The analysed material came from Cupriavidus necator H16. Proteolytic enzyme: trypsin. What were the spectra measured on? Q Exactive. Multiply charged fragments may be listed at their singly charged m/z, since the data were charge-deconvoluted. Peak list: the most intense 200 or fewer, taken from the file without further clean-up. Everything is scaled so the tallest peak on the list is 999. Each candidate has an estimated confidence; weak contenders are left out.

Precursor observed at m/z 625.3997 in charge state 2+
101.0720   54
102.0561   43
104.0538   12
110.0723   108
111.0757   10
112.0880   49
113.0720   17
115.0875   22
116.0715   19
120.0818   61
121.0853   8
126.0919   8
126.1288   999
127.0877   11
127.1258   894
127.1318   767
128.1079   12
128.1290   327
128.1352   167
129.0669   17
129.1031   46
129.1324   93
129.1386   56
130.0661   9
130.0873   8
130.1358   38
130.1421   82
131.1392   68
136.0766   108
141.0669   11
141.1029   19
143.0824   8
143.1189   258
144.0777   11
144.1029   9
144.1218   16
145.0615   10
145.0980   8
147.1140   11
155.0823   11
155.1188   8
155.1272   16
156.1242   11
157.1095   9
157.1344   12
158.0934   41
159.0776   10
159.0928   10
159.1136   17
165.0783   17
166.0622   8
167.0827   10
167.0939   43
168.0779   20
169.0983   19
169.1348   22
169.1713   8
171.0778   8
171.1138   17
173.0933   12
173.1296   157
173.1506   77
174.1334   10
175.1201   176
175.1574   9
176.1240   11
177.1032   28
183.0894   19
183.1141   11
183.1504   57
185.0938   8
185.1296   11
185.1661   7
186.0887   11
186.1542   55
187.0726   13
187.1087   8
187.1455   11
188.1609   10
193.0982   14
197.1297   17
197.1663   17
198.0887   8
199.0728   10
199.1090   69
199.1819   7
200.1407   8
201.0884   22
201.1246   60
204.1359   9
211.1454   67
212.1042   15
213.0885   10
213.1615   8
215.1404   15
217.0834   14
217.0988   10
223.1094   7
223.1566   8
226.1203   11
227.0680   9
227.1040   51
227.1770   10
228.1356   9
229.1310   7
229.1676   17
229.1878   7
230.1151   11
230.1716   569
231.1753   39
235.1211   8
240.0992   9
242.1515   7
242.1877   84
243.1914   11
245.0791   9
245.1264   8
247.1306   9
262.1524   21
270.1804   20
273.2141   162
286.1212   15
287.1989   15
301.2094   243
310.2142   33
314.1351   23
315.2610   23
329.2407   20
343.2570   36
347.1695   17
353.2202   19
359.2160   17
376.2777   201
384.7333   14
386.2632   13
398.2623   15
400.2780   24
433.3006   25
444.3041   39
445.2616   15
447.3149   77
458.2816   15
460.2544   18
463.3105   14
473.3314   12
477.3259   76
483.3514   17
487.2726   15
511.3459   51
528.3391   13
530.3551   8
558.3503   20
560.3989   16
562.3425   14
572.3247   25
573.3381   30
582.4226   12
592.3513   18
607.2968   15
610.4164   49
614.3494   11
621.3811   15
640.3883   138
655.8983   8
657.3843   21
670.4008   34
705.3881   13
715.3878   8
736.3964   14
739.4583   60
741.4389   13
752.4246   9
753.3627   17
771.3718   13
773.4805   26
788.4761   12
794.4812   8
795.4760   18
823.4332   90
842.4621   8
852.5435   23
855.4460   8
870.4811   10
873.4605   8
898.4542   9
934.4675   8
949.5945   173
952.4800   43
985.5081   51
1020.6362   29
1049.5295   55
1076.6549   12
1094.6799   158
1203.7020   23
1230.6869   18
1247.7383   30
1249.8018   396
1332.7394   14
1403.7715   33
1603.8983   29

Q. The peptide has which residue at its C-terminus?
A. That is lysine (K).

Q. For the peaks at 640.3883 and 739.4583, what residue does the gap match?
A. Measured gap 99.0700 versus residue mass 99.0684: a match to valine (V).

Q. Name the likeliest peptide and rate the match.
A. (tmt)-APLVYTK(tmt)
How sure: 0.99

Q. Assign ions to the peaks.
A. 376.2777 is y1+ +K(tmt) | 477.3259 is y2+ +T | 640.3883 is y3+ +Y | 739.4583 is y4+ +V | 852.5435 is y5+ +L | 949.5945 is y6+ +P | 301.2094 is b1+ +(tmt)-A | 398.2623 is b2+ +P | 511.3459 is b3+ +L | 610.4164 is b4+ +V | 773.4805 is b5+ +Y | 273.2141 is a1+ | 483.3514 is a3+ | 582.4226 is a4+ | 1249.8018 is prec+ | 310.2142 is int PLV | 136.0766 is immonium Y | 230.1716 is whole tag | 126.1288 is reporter | 127.1258 is reporter | 127.1318 is reporter | 128.1290 is reporter | 128.1352 is reporter | 129.1324 is reporter | 129.1386 is reporter | 130.1358 is reporter | 130.1421 is reporter | 131.1392 is reporter | 231.1753 is whole tag M+1

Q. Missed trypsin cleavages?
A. No missed cleavages.

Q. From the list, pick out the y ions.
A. y1, y2, y3, y4, y5 and y6.